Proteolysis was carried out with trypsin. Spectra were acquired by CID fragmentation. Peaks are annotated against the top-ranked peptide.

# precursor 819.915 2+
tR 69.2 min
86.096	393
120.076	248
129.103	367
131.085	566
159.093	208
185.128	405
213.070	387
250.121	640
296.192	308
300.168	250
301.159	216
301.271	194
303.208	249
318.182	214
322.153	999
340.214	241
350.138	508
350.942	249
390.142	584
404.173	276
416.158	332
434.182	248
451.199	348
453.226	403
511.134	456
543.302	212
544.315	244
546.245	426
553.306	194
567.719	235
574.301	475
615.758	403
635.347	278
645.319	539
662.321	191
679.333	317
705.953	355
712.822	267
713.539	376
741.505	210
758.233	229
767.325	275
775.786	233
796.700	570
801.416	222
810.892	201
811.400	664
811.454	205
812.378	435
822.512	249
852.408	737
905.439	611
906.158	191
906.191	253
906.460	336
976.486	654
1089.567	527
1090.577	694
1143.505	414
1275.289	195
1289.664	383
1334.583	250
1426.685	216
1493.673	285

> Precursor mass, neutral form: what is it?
Computed: 1637.815 Da. Method: (m/z − 1.00728) × 2.

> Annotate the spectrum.
y2 (303.208), y7 (905.439), y7++ (453.226), y8 (976.486), y9 (1089.567), y11 (1289.664), b3 (451.199), y1-H2O (129.103), y5-NH3 (662.321), a2 (322.153), prec-NH3++ (811.400), Imm-L/I (86.096), Imm-W (159.093), y9 13C (1090.577)

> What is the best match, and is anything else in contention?
WYTVIAPENFDRK (99%)

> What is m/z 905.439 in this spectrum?
mz=905.439; ion=y7; description=the last 7 residues (PENFDRK), charge 1+

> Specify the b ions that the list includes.
b3.